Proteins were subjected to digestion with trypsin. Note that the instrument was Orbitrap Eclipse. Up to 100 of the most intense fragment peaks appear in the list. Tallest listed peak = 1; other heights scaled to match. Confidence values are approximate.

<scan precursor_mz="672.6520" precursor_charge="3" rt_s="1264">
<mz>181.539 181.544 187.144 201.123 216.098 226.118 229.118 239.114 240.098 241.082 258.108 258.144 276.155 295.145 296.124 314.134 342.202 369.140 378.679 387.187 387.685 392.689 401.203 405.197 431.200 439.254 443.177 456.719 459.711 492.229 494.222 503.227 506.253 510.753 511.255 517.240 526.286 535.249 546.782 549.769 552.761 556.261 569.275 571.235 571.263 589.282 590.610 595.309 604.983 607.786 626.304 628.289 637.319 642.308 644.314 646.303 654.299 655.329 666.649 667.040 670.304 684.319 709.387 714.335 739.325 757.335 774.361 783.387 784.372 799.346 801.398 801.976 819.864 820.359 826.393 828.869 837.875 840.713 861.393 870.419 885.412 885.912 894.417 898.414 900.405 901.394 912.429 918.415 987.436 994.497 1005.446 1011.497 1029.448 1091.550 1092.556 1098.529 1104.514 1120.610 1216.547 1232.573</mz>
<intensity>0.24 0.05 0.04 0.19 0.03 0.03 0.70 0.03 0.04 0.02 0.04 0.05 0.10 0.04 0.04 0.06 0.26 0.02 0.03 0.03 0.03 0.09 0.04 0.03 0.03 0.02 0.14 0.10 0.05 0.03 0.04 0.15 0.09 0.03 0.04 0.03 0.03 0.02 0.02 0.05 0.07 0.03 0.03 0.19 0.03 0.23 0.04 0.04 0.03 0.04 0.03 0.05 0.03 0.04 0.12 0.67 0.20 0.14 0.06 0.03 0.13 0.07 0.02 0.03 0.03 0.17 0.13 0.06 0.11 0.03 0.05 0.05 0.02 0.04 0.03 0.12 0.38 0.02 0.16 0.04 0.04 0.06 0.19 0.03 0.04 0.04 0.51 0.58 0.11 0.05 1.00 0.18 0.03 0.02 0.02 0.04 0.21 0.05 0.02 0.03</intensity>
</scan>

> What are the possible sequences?
VELPSEEQVSGSQGPSEEK
Probability correct: 99%

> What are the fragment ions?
{"276.155": "y2", "405.197": "y3", "492.229": "y4", "589.282": "y5", "295.145": "y5++", "646.303": "y6", "774.361": "y7", "387.685": "y7++", "861.393": "y8", "431.200": "y8++", "918.415": "y9", "459.711": "y9++", "1005.446": "y10", "503.227": "y10++", "1104.514": "y11", "552.761": "y11++", "1232.573": "y12", "837.875": "y16++", "894.417": "y17++", "229.118": "b2", "342.202": "b3", "439.254": "b4", "526.286": "b5", "655.329": "b6", "784.372": "b7", "912.429": "b8", "1011.497": "b9", "1098.529": "b10", "258.144": "y2-H2O", "387.187": "y3-H2O", "628.289": "y6-H2O", "757.335": "y7-NH3", "378.679": "y7-H2O++", "900.405": "y9-H2O", "901.394": "y9-NH3", "987.436": "y10-H2O", "494.222": "y10-H2O++", "607.786": "y12-H2O++", "828.869": "y16-H2O++", "885.412": "y17-H2O++", "885.912": "y17-NH3++", "637.319": "b6-H2O", "201.123": "a2", "666.649": "parent-H2O+++", "216.098": "SQ internal", "240.098": "EQ-H2O internal", "258.108": "EQ internal", "296.124": "PSE-H2O internal", "314.134": "PSE internal", "443.177": "PSEE internal", "571.235": "PSEEQ internal", "670.304": "PSEEQV internal"}

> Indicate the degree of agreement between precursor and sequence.
Calculation gives m/z 672.6516, hence an error of +0.5 ppm.

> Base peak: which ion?
m/z 1005.446 is assigned as y10, that is, the last 10 residues (SGSQGPSEEK), charge 1+.

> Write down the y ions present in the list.
y2, y3, y4, y5, y6, y7, y8, y9, y10, y11, y12, y16 and y17.